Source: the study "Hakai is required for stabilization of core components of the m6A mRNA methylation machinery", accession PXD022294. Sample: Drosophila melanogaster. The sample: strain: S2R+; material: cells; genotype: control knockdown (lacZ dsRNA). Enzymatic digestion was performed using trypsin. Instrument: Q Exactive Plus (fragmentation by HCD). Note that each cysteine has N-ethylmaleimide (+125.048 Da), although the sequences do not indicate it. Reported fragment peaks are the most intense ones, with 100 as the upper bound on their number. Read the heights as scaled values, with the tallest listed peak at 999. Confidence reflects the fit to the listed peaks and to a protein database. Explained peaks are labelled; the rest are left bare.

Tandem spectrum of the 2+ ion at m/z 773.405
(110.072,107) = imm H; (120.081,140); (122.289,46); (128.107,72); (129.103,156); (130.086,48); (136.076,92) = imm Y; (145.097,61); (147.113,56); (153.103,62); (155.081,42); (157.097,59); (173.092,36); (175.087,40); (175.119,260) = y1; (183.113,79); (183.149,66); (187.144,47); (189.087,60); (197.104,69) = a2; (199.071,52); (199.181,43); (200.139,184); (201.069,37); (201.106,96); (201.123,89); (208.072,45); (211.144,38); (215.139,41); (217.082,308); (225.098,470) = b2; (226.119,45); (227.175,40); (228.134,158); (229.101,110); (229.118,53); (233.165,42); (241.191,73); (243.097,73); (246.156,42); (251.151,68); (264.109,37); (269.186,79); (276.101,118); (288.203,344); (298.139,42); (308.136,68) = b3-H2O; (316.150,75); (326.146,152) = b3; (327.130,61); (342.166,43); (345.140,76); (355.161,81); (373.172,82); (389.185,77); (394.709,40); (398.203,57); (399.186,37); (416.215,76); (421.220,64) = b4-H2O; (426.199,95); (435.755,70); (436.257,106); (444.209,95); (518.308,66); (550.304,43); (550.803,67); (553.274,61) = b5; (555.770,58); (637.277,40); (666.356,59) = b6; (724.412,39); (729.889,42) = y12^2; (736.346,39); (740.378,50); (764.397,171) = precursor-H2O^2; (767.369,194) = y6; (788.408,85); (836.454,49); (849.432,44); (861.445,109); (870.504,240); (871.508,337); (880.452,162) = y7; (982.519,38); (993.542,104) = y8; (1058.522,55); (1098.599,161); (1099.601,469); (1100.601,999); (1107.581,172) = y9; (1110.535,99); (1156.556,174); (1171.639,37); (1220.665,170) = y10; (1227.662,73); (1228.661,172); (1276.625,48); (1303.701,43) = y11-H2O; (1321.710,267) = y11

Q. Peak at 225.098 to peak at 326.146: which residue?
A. The gap amounts to 101.048; the matching residue is threonine (T) at residue mass 101.048.

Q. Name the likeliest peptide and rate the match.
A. SHTLNLISYINDR (0.99)

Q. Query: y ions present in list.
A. y1, y6, y7, y8, y9, y10, y11 and y12.